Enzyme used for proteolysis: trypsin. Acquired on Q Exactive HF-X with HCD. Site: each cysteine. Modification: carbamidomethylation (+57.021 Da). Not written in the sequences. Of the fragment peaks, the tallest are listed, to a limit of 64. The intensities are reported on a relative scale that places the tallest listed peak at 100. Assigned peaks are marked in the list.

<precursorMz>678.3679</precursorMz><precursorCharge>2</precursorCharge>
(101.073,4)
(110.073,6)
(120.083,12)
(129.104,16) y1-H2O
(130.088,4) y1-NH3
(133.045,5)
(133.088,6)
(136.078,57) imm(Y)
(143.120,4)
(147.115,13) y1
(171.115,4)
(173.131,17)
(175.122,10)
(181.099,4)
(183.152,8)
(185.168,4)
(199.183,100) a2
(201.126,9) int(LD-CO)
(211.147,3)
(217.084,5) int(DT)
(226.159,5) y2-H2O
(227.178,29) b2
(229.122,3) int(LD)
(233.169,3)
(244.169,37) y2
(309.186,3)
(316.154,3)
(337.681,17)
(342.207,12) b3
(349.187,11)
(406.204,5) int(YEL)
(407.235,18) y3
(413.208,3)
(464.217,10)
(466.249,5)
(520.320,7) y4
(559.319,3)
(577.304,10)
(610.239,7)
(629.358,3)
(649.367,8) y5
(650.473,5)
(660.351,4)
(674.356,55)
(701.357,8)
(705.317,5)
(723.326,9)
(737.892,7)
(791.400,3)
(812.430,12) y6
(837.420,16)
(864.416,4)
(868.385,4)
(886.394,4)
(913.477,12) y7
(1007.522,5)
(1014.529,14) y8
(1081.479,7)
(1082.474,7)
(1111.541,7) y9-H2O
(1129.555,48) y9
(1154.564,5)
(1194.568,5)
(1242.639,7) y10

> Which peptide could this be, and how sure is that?
  LLDTTYELYPK (confident)

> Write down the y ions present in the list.
y1, y2, y3, y4, y5, y6, y7, y8, y9 and y10.